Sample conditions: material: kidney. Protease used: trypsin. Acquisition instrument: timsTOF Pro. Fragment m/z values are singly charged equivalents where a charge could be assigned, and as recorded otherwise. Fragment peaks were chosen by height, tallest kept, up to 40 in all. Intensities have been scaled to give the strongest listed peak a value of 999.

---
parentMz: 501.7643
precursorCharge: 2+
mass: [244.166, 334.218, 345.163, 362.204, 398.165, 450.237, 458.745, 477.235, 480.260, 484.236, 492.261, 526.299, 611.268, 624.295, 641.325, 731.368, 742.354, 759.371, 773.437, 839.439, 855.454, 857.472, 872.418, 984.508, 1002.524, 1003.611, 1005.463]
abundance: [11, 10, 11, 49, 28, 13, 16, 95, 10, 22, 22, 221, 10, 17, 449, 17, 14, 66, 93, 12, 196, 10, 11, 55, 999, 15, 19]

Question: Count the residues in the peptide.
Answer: 8 residues.

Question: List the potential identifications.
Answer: FK[hydroxyisobutyryl]DPNAPK (confidence 0.90)

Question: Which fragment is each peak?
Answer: y2 = 244.17, a2 = 334.22, b2 = 362.20, int(DPNA) = 398.17, b3 = 477.24, y5 = 526.30, y6-NH3 = 624.30, y6 = 641.33, a6 = 731.37, b6-NH3 = 742.35, b6 = 759.37, y7 = 855.45, precursor = 1002.52

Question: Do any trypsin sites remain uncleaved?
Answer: None.